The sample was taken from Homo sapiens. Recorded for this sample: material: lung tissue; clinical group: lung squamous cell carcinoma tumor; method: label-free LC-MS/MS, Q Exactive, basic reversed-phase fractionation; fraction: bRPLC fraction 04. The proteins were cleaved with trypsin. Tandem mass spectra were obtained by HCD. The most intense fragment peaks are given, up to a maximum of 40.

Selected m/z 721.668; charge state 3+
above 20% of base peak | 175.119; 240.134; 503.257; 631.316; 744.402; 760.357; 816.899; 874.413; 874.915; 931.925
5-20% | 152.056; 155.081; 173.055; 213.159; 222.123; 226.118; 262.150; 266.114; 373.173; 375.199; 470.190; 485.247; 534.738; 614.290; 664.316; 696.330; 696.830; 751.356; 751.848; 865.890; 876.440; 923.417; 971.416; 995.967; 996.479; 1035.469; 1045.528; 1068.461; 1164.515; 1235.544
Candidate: [+43.0058]-EKDDIQRAEC[+57.0215]MLQQAER, 99%
Modified residues: carbamylation on the N-terminus and carbamidomethylation on C10
Calculated mass: 2161.9845 Da
Bonds covered: 14 of 16
From protein: Plastin-2 (LCP1, P13796)
Position in protein: 327-343
Precursor neutral mass: 2161.982 Da
Stretches of unproven order: C10-M11, A15-E16
Peak identities:
mz,ion
175.119,y1
375.199,y3
503.257,y4
631.316,y5
744.402,y6
1035.469,y8
1164.515,y9
1235.544,y10
696.330,y11++
760.357,y12++
816.899,y13++
874.413,y14++
931.925,y15++
995.967,y16++
664.316,y16+++
173.055,b1
485.247,y4-H2O
614.290,y5-NH3
751.356,y12-H2O++
751.848,y12-NH3++
865.890,y14-NH3++
923.417,y15-NH3++
696.830,y11++ iso1
874.915,y14++ iso1